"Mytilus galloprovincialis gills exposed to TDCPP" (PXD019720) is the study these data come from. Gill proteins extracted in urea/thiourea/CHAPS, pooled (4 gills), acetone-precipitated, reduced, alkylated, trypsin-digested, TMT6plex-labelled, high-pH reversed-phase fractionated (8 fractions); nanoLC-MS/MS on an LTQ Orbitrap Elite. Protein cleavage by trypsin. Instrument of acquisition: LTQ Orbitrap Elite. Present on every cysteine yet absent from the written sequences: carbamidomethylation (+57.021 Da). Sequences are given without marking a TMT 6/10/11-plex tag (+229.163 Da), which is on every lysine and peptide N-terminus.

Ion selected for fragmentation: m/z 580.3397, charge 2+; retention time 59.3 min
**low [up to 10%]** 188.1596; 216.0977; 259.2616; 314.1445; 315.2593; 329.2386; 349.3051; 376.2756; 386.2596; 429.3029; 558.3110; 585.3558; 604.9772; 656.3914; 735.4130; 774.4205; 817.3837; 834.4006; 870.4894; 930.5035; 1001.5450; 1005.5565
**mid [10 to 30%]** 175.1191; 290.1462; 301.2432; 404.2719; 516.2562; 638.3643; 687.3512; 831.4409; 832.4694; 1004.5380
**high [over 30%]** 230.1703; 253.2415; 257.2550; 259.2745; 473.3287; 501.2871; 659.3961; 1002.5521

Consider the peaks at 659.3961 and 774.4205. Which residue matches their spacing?
Measured gap 115.0244 versus residue mass 115.0269: a match to asparagine (N) with deamidation.

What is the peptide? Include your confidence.
VGN(deam)GEPK
Certainty: 99%
Other candidates: -

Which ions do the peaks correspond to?
y1 +K (376.2756); y2 +P (473.3287); y4 +GE (659.3961); y5 +N(deam) (774.4205); y6 +G (831.4409); b1 +V (329.2386); b2 +G (386.2596); b3 +N(deam) (501.2871); b4 +G (558.3110); b5 +E (687.3512); a1 (301.2432); whole tag (230.1703)

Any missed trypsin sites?
No missed cleavages.